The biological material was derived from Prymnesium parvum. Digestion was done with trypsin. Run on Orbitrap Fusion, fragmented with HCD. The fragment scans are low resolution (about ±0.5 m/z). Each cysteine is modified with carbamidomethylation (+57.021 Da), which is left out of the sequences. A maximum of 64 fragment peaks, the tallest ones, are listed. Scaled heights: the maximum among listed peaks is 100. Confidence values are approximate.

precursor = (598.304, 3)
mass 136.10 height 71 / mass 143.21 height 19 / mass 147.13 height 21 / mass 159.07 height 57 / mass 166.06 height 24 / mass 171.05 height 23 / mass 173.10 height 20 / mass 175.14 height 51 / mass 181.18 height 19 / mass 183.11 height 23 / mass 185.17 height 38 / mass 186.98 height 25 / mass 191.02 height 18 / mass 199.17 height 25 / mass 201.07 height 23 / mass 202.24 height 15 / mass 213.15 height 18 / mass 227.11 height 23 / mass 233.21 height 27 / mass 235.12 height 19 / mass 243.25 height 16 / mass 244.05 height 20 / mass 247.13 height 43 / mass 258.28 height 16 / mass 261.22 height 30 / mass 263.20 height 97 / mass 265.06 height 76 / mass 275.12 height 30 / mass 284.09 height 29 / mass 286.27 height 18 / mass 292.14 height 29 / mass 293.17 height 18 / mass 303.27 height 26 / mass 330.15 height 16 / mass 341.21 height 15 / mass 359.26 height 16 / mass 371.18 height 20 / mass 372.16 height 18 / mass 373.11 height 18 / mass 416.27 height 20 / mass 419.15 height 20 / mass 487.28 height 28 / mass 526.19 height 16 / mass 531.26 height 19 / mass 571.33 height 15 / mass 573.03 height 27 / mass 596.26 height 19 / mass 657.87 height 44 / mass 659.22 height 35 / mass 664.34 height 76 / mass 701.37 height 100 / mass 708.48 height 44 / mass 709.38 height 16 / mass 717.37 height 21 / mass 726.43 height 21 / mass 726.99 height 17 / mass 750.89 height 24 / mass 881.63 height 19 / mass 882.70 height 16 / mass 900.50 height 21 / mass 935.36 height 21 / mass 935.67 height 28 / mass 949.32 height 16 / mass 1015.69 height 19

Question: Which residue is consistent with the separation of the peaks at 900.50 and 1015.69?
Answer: Observed difference: 115.19. Matching residue: aspartate (D). Residue mass: 115.03.

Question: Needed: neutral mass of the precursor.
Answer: Subtract 1.00728 from the m/z and multiply the result by 3: 1791.890 Da.

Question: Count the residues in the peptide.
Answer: The peptide has 15 residues.

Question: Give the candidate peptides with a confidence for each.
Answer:
#1 EYVSGLEDQIKDLQR (confidence 99%)

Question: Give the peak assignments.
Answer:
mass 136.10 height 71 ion immonium Y / mass 143.21 height 19 ion ? / mass 147.13 height 21 ion ? / mass 159.07 height 57 ion ? / mass 166.06 height 24 ion ? / mass 171.05 height 23 ion ? / mass 173.10 height 20 ion ? / mass 175.14 height 51 ion y1 / mass 181.18 height 19 ion ? / mass 183.11 height 23 ion ? / mass 185.17 height 38 ion ? / mass 186.98 height 25 ion ? / mass 191.02 height 18 ion ? / mass 199.17 height 25 ion ? / mass 201.07 height 23 ion ? / mass 202.24 height 15 ion ? / mass 213.15 height 18 ion ? / mass 227.11 height 23 ion ? / mass 233.21 height 27 ion ? / mass 235.12 height 19 ion ? / mass 243.25 height 16 ion ? / mass 244.05 height 20 ion ? / mass 247.13 height 43 ion ? / mass 258.28 height 16 ion ? / mass 261.22 height 30 ion ? / mass 263.20 height 97 ion ? / mass 265.06 height 76 ion a2 / mass 275.12 height 30 ion b2-H2O / mass 284.09 height 29 ion ? / mass 286.27 height 18 ion ? / mass 292.14 height 29 ion ? / mass 293.17 height 18 ion ? / mass 303.27 height 26 ion y2 / mass 330.15 height 16 ion ? / mass 341.21 height 15 ion ? / mass 359.26 height 16 ion ? / mass 371.18 height 20 ion ? / mass 372.16 height 18 ion ? / mass 373.11 height 18 ion ? / mass 416.27 height 20 ion y3 / mass 419.15 height 20 ion ? / mass 487.28 height 28 ion ? / mass 526.19 height 16 ion ? / mass 531.26 height 19 ion y4 / mass 571.33 height 15 ion ? / mass 573.03 height 27 ion y9++ / mass 596.26 height 19 ion ? / mass 657.87 height 44 ion y11++ / mass 659.22 height 35 ion y5 / mass 664.34 height 76 ion ? / mass 701.37 height 100 ion y12++ / mass 708.48 height 44 ion ? / mass 709.38 height 16 ion ? / mass 717.37 height 21 ion ? / mass 726.43 height 21 ion ? / mass 726.99 height 17 ion ? / mass 750.89 height 24 ion y13++ / mass 881.63 height 19 ion ? / mass 882.70 height 16 ion ? / mass 900.50 height 21 ion y7 / mass 935.36 height 21 ion ? / mass 935.67 height 28 ion ? / mass 949.32 height 16 ion ? / mass 1015.69 height 19 ion y8

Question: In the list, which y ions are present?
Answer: y1, y2, y3, y4, y5, y7, y8, y9, y11, y12 and y13.

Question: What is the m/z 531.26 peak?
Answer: The ion at m/z 531.26 is y4, corresponding to the last 4 residues (DLQR), charge 1+.

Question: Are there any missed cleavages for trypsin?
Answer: 1: after K11.

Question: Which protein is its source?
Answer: BZIP domain-containing protein (AB1Y20_007769, A0AB34IST7), residues 152 to 166.